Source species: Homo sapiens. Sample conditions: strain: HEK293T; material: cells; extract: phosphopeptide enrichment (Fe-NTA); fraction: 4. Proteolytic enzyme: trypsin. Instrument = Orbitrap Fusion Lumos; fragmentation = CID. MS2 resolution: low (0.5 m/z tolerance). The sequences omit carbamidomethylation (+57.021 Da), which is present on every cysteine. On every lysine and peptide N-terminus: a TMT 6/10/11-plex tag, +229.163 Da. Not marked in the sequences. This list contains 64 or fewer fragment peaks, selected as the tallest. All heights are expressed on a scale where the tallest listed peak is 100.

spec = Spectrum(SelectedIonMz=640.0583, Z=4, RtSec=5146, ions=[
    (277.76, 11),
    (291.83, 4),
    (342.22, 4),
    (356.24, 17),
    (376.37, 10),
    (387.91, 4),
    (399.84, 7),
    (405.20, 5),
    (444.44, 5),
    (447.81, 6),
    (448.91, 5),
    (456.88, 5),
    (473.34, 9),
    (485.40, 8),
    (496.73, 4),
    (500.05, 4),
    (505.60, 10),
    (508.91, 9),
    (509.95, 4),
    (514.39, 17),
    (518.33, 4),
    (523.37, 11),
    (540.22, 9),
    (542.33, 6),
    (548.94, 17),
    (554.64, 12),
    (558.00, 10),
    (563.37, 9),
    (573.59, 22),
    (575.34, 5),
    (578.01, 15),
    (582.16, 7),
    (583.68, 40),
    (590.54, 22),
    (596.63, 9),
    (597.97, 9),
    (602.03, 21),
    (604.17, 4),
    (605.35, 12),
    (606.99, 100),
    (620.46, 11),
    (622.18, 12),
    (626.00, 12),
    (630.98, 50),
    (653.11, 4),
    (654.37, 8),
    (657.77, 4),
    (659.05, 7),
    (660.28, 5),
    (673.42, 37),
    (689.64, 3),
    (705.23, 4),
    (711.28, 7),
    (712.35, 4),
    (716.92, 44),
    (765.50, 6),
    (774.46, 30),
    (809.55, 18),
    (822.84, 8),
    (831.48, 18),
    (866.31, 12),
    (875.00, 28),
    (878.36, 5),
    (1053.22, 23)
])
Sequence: SVS[+79.9663]PESNDSISEELNHFK
Reliability: favoured, 65%
Alternative assignments: S[+79.9663]VSPESNDSISEELNHFK (outside chance, 30%)
Protein match: E3 ubiquitin-protein ligase RNF169 (RNF169, Q8NCN4)
Organism: Homo sapiens
Assigned peaks for the first candidate: 376.37 y1, 387.91 y4++, 444.44 y5++, 485.40 b3-H3PO4, 508.91 y6++, 523.37 y2, 558.00 b9-H3PO4++, 573.59 y7++, 583.68 y13+++ or b3, 597.97 b9-H2O++, 606.99 b9++, 654.37 b10-H2O++, 673.42 y9++, 716.92 y10++, 774.46 y4 or y11++, 809.55 b5, 831.48 y12++, 875.00 y13++